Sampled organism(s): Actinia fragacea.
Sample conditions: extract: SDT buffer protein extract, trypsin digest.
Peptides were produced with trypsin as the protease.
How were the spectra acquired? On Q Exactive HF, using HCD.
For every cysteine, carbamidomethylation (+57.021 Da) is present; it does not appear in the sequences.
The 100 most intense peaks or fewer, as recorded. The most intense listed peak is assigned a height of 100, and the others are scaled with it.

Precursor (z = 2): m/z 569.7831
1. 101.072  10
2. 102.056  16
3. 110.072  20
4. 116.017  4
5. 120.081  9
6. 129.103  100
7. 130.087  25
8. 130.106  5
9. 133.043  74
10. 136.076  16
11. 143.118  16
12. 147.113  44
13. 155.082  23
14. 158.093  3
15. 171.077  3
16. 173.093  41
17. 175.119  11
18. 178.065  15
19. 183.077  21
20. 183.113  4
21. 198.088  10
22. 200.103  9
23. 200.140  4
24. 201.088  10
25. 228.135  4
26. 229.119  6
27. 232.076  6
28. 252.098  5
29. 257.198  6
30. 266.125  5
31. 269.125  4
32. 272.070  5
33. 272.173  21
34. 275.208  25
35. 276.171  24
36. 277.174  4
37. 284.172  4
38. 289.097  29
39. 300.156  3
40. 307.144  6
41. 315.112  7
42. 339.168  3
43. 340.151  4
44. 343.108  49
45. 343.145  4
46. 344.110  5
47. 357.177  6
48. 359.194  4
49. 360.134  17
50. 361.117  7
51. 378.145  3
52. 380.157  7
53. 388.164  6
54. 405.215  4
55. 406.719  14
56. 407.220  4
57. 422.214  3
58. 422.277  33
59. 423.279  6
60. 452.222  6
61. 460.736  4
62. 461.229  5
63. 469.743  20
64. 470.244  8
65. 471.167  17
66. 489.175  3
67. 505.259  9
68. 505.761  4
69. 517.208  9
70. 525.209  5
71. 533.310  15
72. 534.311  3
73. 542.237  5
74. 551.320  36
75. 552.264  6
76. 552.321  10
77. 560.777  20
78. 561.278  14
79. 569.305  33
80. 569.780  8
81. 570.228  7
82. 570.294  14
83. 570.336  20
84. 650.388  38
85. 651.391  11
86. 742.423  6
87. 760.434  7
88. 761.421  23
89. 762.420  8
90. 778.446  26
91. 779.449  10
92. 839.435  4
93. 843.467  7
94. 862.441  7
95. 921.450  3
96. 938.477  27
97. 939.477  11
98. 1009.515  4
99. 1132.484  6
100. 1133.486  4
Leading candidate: EACQVEFKK [near certain, 99%]
Modified residues: only the fixed ones
Elemental formula: C49H79N13O16S
Precursor error: +2.5 ppm
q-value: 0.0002
From protein: Betaine--homocysteine S-methyltransferase 1-like (LOC116294619, A0A6P8HSE7)
Residues: 129-137
Measured neutral mass: 1137.552 Da
Peak labels:
ion	m/z
y1	147.11
y2	275.21
y3	422.28
y4	551.32
y5	650.39
y6	778.45
y7	938.48
y7++	469.74
y8	1009.52
y8++	505.26
b2	201.09
b3	361.12
b4	489.18
y1-H2O	129.10
y1-NH3	130.09
y2-H2O	257.20
y4-H2O	533.31
y6-H2O	760.43
y6-NH3	761.42
y7-NH3	921.45
y7-H2O++	460.74
y7-NH3++	461.23
b2-H2O	183.08
b3-H2O	343.11
b4-H2O	471.17
a1	102.06
a2	173.09
precursor-H2O++	560.78
precursor++	569.78
internal QV-CO	200.14
internal QV	228.14
internal VE	229.12
internal AC	232.08
internal FK	276.17
internal CQ	289.10
internal QVE-H2O	339.17
internal QVE	357.18
internal ACQ	360.13
internal CQV	388.16
internal EFK	405.22
internal CQVE	517.21
Q immonium	101.07
F immonium	120.08
C(cam) immonium	133.04
y1-H2O iso1	130.11
internal FK iso1	277.17
b3-H2O iso1	344.11
y3 iso1	423.28
y7++ iso1	470.24
y8++ iso1	505.76
y4-H2O iso1	534.31
y4 iso1	552.32
precursor-H2O++ iso1	561.28
y5 iso1	651.39
y6-NH3 iso1	762.42
y6 iso1	779.45
y7 iso1	939.48